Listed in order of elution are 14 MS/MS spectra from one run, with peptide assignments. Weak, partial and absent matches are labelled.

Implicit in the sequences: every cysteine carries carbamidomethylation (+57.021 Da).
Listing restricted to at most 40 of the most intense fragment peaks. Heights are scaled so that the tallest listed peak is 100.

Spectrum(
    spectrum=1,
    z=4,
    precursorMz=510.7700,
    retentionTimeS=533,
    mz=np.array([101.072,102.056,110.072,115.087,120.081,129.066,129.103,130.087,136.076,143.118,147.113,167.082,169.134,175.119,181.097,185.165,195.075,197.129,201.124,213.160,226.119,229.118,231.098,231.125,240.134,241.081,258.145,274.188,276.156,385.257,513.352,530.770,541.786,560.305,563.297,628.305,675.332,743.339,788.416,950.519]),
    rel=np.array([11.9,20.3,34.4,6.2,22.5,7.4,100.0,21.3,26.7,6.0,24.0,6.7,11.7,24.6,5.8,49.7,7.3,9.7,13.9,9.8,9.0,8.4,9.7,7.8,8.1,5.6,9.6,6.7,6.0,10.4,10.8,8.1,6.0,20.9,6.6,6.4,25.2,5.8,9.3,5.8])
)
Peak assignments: y1-H2O = 129.103, a2 = 185.165, imm. H = 110.072, y6 = 675.332, y1 = 147.113, y1-NH3 = 130.087, y5 = 560.305, imm. E = 102.056, b2 = 213.160, y2-H2O = 258.145, y7 = 788.416, y2 = 276.156
Shortlist: {"LVEESVKHSDKLN[Deamidated]GNLEK": "90%"}

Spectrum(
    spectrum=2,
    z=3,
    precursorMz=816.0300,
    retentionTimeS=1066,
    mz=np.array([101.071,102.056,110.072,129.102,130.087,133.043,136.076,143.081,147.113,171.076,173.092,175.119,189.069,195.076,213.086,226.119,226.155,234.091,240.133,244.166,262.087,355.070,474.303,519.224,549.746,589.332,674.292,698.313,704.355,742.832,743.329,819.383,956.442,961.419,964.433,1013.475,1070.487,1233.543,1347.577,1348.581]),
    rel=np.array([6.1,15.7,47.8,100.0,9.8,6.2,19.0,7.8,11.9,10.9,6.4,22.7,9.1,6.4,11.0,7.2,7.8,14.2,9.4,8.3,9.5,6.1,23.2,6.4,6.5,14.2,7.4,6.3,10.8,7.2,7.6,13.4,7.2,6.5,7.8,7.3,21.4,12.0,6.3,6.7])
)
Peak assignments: imm. H = 110.072, y4 = 474.303, y1 = 175.119, y10 = 1070.487, imm. Y = 136.076, imm. E = 102.056, a2 = 234.091, y5 = 589.332, y7 = 819.383, y11 = 1233.543, y6 = 704.355, b2 = 262.087, y13²⁺ M+1 = 743.329, y12²⁺ = 674.292, y9 = 1013.475, y13²⁺ = 742.832, y8 = 956.442, y12 M+1 = 1348.581, b8 = 961.419, b9²⁺ = 549.746, b4 = 519.224, y12 = 1347.577, a1 = 133.043
Shortlist: {"CTKEEAIEHNYGGHDDDLSVR isolated at M+1": "85%"}

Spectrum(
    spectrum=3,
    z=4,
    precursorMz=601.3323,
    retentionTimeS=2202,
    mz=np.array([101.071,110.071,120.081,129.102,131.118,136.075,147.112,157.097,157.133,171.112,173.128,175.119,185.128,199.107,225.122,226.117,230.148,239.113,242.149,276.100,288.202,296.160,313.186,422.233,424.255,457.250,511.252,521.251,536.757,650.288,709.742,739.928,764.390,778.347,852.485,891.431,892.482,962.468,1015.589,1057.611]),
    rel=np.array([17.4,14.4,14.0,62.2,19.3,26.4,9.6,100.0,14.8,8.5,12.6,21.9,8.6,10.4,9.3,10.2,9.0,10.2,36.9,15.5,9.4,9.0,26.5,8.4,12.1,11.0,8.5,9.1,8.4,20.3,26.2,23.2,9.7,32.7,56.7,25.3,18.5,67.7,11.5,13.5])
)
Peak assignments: y16²⁺ = 852.485, y20³⁺ = 709.742, y14²⁺ = 739.928, y1 = 175.119, imm. Q = 101.071, b2 = 276.100, y10 = 1057.611, int. PPTK = 424.255, y19²⁺ = 1015.589, y4 = 457.250, int. PPT = 296.160
Shortlist: {"[Carbamyl]-TMPPTKPQPPARPPPPVLPANR": "90%"}

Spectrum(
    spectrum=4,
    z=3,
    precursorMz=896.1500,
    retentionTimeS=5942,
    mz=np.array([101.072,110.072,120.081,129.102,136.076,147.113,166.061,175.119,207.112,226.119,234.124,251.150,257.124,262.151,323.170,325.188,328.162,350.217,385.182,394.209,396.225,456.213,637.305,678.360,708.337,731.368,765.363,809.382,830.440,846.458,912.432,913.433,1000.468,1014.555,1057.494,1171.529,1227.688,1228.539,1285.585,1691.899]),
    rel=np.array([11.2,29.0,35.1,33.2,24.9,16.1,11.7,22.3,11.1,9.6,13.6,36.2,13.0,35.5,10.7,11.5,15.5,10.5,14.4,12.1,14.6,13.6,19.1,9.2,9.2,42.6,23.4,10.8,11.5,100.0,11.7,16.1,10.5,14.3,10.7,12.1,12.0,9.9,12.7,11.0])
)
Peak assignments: y18²⁺ = 846.458, y6 = 731.368, y2 = 262.151, y1 = 175.119, y9 = 1014.555, int. GGAA = 257.124, int. PPGAA = 394.209, y7 = 830.440, y18 = 1691.899, int. PPGA = 323.170, int. PGA = 226.119
Shortlist: {"ALGGAAAGGGAAAVPPGAAAGGVALVPKEDSR": "60%"}

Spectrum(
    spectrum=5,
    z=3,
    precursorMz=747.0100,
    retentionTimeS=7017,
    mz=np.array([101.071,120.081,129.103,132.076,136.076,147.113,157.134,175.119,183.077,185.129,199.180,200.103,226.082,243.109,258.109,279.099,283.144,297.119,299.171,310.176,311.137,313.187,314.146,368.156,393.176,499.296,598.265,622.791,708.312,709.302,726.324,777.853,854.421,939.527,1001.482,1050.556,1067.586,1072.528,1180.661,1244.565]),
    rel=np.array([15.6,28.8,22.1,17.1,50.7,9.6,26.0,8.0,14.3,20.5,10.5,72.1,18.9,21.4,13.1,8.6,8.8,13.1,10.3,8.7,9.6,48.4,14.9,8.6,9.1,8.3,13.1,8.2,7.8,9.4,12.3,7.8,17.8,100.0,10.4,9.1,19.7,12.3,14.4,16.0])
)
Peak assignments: imm. Y = 136.076, imm. F = 120.081, a2 = 157.134, y1-H2O = 129.103, b2 = 185.129, y6 = 854.421, y10 = 1244.565, imm. Q = 101.071, y4 = 598.265, int. AAD = 258.109, y5 = 726.324, y8 = 1072.528, y7 = 1001.482, b3 = 299.171, y1 = 147.113, y5-NH3 = 709.302, y2 = 310.176, y10²⁺ = 622.791, y12²⁺ = 777.853
Shortlist: {"LANQ[Deamidated]AADYFGDAFKQCQYK": "80%", "LANQAADYFGDAFKQCQYK isolated at M+1": "10%", "LAN[Deamidated]QAADYFGDAFKQCQYK": "10%"}

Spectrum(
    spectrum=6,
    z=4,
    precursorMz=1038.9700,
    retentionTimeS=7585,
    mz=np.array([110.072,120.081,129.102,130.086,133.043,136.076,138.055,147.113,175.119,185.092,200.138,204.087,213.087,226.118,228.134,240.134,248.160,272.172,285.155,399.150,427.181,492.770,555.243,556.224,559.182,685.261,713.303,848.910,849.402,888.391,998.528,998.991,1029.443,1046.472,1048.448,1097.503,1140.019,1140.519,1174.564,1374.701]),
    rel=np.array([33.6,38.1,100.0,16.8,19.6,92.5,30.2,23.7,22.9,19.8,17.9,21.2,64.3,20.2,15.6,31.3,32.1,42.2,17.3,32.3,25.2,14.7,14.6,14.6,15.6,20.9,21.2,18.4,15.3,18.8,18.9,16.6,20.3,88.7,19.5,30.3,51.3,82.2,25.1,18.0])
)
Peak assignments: y1-H2O = 129.102, imm. Y = 136.076, y9 = 1046.472, y20²⁺ M+1 = 1140.519, y20²⁺ = 1140.019, int. PDAD = 399.150, y2 = 248.160, b2-H2O = 240.134, b4-NH3 = 427.181, y10 = 1174.564, y1 = 147.113, y9-NH3 = 1029.443, imm. C(cam) = 133.043, b8 = 888.391, y1-NH3 = 130.086, b5-H2O = 555.243, b5-NH3 = 556.224
Shortlist: {"EKDAESVECPDADSLNIPDVDEEGYSIKPETNQNDTK isolated at M+1": "60%"}

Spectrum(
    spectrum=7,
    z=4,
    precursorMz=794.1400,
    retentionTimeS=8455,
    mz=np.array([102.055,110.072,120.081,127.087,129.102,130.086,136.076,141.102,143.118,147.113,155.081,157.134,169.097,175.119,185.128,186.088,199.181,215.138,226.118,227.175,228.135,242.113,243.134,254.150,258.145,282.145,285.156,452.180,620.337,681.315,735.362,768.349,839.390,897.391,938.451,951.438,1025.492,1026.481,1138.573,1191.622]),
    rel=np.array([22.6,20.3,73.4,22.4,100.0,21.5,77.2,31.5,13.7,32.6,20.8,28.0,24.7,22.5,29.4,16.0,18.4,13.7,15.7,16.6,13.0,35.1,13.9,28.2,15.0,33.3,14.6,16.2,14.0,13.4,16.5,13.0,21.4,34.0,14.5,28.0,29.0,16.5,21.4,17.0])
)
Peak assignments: y1-H2O = 129.102, imm. Y = 136.076, imm. F = 120.081, b3 = 242.113, y7 = 897.391, y1 = 147.113, y8 = 1025.492, imm. E = 102.055, y1-NH3 = 130.086, y9 = 1138.573, int. GPA = 226.118, y2-H2O = 258.145, y5 = 681.315
Shortlist: {"SGPASTFNDRVFASELN[Deamidated]AGIIKTDQNYEK": "30%", "SGPASTFN[Deamidated]DRVFASELNAGIIKTDQNYEK": "30%"}
Too few site-determining ions to place the modification firmly.

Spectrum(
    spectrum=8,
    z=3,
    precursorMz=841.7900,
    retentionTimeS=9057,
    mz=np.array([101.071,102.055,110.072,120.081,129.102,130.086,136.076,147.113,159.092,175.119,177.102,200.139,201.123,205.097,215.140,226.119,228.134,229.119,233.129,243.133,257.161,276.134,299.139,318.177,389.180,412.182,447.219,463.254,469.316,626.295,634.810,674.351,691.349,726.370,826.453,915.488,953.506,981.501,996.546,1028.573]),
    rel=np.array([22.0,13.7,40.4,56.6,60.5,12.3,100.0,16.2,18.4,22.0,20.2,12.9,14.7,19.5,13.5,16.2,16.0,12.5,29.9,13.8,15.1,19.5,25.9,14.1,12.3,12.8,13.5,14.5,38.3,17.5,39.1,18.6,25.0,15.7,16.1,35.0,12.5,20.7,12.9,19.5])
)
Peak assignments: y1-H2O = 129.102, imm. F = 120.081, imm. H = 110.072, b11²⁺ = 634.810, y9 = 915.488, b12²⁺ = 691.349, y10 = 1028.573, y6 = 674.351, b11-NH3²⁺ = 626.295, y1 = 147.113, b6 = 726.370, y3 = 318.177, imm. E = 102.055, y4 = 447.219, y1-NH3 = 130.086
Shortlist: {"FRGHLDNISNNLLIGAINIENGK isolated at M+1": "90%"}

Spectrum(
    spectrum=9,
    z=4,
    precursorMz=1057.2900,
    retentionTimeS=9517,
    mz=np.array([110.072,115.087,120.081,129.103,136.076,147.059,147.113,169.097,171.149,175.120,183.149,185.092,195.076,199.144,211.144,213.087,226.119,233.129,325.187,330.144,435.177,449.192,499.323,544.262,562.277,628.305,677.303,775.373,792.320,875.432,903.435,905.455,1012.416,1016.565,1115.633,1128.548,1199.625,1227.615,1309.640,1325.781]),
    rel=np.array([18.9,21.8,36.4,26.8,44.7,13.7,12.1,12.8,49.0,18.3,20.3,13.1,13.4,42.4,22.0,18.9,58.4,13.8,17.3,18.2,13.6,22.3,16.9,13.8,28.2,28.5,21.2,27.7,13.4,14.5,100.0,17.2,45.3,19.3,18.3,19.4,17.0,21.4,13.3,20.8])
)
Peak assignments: b8 = 903.435, b2-NH3²⁺ = 120.081, b6 = 628.305, b7 = 775.373, y1-H2O = 129.103, b11 = 1227.615, y13 = 1325.781, b10 = 1128.548, y10 = 1016.565, imm. H = 110.072, y11 = 1115.633, int. PQV = 325.187, a11 = 1199.625, y5 = 499.323, b24²⁺ = 1309.640, y1 = 147.113
Shortlist: {"VRDDAAFQPQVPAPPQ[Deamidated]PRPPGHEEPWPIVLSTESPAALK": "70%", "VRDDAAFQPQVPAPPQPRPPGHEEPWPIVLSTESPAALK isolated at M+1": "20%"}

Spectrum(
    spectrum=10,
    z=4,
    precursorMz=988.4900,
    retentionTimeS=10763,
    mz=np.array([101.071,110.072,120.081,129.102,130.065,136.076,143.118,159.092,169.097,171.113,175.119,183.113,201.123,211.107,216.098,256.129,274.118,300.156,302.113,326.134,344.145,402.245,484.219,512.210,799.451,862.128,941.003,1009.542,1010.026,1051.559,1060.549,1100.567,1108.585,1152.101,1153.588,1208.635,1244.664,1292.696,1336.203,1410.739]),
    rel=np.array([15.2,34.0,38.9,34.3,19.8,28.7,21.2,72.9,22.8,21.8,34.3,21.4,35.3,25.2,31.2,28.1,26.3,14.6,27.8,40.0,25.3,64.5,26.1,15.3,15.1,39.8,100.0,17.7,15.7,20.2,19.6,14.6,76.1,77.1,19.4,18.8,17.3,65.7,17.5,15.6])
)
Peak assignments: y17²⁺ = 941.003, y21²⁺ = 1152.101, y20²⁺ = 1108.585, imm. W = 159.092, y24²⁺ = 1292.696, y3 = 402.245, b3-H2O = 326.134, y24³⁺ = 862.128, imm. F = 120.081, a2 = 201.123, y1 = 175.119, imm. H = 110.072, int. SQ = 216.098, int. SPA = 256.129, int. DW = 302.113, int. WS = 274.118, b3 = 344.145, b2-H2O = 211.107, int. PA = 169.097, int. GL = 171.113, int. GL-CO = 143.118, y22²⁺ = 1208.635, y18²⁺ = 1009.542, y25²⁺ = 1336.203, b4-H2O = 512.210, imm. Q = 101.071, y14²⁺ = 799.451, int. EGL = 300.156
Shortlist: {"EVDWSQN[Deamidated]TATFSPAISPTHPGEGLVLRPLCTADLNR": "45%", "EVDWSQ[Deamidated]NTATFSPAISPTHPGEGLVLRPLCTADLNR": "25%", "EVDWSQNTATFSPAISPTHPGEGLVLRPLCTADLNR isolated at M+1": "20%"}

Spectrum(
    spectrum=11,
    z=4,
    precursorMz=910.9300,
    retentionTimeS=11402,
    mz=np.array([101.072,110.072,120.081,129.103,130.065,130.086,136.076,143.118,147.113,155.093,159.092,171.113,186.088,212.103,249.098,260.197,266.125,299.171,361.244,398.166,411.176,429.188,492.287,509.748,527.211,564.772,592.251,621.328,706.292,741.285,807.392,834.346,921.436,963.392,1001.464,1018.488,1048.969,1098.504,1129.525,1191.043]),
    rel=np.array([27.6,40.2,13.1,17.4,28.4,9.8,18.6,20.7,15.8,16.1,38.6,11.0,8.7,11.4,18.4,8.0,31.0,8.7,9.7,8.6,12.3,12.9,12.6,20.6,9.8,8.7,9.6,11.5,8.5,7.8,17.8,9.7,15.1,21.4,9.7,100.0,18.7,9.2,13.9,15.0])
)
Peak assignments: y9 = 1018.488, imm. H = 110.072, imm. W = 159.092, b2 = 266.125, imm. Q = 101.072, b7 = 963.392, int. GL-CO = 143.118, y9²⁺ = 509.748, b15²⁺ = 1048.969, imm. Y = 136.076, b2-NH3 = 249.098, y7 = 807.392, y1-H2O = 129.103, y1 = 147.113, y8 = 921.436, b18²⁺ = 1191.043, y10-NH3 = 1129.525, imm. F = 120.081, b3 = 429.188, y4 = 492.287, b3-H2O = 411.176, y5 = 621.328, int. PN = 212.103, int. GL = 171.113, y1-NH3 = 130.086, int. PNGEE = 527.211, y9-NH3 = 1001.464, b6 = 834.346, y3 = 361.244, b4 = 592.251, b16²⁺ = 1098.504, int. QG = 186.088, int. QGL = 299.171, y10-H2O²⁺ = 564.772, int. PNGE = 398.166, b5 = 706.292, y2 = 260.197
Shortlist: {"HQYYNQEWTLWDRFEVQGLQPNGEEMTLK isolated at M+1": "90%"}

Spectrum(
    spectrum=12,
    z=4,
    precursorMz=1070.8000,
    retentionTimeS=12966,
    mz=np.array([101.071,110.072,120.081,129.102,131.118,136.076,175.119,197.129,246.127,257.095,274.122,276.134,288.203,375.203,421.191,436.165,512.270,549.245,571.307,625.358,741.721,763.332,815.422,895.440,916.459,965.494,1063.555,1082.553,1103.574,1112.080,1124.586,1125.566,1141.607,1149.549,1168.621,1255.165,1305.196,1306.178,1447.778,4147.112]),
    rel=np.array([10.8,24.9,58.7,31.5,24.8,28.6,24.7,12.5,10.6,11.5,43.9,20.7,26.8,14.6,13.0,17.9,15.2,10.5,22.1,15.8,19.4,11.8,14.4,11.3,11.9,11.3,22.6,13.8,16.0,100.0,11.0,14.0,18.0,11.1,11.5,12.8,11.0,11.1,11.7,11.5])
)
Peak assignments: y20²⁺ = 1112.080, imm. F = 120.081, b2 = 274.122, imm. Y = 136.076, y2 = 288.203, imm. H = 110.072, y1 = 175.119, y19²⁺ = 1063.555, y10²⁺ = 571.307, int. FQ = 276.134, y20³⁺ = 741.721, y10 = 1141.607, int. CFQ = 436.165, y20-NH3²⁺ = 1103.574, int. FQV = 375.203, y14²⁺ = 815.422, b3 = 421.191, int. PV = 197.129, y21²⁺ = 1168.621, y17²⁺ = 965.494, y24²⁺ = 1305.196, imm. Q = 101.071, a2 = 246.127, b4 = 549.245
Shortlist: {"LCFQVFLPDEHGNLTTALPPVVSNPIYDNRAPNTAELR isolated at M+1": "85%", "LCFQVFLPDEHGN[Deamidated]LTTALPPVVSNPIYDNRAPNTAELR": "5%"}
A deamidated peptide is hard to tell from a heavier isotope of the unmodified one.

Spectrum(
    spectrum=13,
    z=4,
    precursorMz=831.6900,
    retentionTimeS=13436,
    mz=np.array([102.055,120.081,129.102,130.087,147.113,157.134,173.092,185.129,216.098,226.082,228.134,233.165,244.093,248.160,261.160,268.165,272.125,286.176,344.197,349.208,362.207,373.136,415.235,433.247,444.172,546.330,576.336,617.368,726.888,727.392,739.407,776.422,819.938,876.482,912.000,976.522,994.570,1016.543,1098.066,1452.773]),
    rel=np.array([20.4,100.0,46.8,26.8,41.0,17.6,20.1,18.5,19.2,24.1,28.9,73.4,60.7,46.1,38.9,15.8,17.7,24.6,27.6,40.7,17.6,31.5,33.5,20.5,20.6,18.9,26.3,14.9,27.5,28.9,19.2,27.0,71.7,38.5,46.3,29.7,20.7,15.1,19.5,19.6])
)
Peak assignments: imm. F = 120.081, a2 = 233.165, y15²⁺ = 819.938, int. QD = 244.093, y1-H2O = 129.102, y17²⁺ = 912.000, y2 = 248.160, y1 = 147.113, y3 = 349.208, b2 = 261.160, y16²⁺ = 876.482, b4-H2O = 415.235, int. NEE = 373.136, y18²⁺ = 976.522, y13²⁺ M+1 = 727.392, int. IN = 228.134, b3-H2O = 344.197, y13²⁺ = 726.888, y14²⁺ = 776.422, y1-NH3 = 130.087, y6 = 576.336, int. LTA = 286.176, y9 = 994.570, int. NEEA = 444.172, b4 = 433.247, imm. E = 102.055, int. TA = 173.092, y13 = 1452.773, y20²⁺ = 1098.066, int. QD-CO = 216.098, y7 = 739.407, b5 = 546.330, int. AL = 185.129, int. DGV = 272.125, b3 = 362.207, int. AL-CO = 157.134, int. LTA-H2O = 268.165, b10 = 1016.543, b6 = 617.368
Shortlist: {"FLTALAQDGVINEEALSVTELDRVYGGLTTK": "99%"}

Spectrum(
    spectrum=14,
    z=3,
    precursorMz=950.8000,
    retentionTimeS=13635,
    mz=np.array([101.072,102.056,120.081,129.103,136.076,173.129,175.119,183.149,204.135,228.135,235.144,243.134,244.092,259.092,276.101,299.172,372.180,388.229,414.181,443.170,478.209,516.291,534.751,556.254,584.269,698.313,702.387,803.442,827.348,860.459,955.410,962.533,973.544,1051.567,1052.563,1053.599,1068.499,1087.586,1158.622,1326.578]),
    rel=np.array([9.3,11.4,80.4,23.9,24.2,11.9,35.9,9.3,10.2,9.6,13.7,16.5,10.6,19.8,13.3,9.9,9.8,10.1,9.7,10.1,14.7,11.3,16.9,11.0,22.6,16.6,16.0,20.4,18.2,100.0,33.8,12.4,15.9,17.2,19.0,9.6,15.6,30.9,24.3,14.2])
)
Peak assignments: y8 = 860.459, imm. F = 120.081, y1 = 175.119, y10 = 1087.586, y11 = 1158.622, y7 = 803.442, int. EE = 259.092, int. LE = 243.134, y6 = 702.387, y9 = 973.544, imm. E = 102.056, y4 = 516.291, int. EN = 244.092, y3 = 388.229, int. LAN = 299.172, int. NL = 228.135, imm. Q = 101.072
Shortlist: {"[Acetyl]-M[Oxidation]GSENLNEQLEEFLANIGTSVQNVR": "90%"}

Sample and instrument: Taxon: Homo sapiens. Breast tumor biopsy proteomes were interpreted against reference proteome profiles of primary mammary fibroblasts (quiescent, TGFβ- or IL-1β-treated) and of a breast carcinoma cell line. This dataset holds the reference profile of untreated ZR-75-1 breast cancer cells, cytoplasmic fraction, analysed by label-free shotgun proteomics. The sample: strain: ZR-75-1; material: cultured breast cancer cells; health: breast carcinoma cell line; method: label-free LC-MS/MS, Q Exactive. Proteins were subjected to digestion with trypsin. Precursors were fragmented using HCD.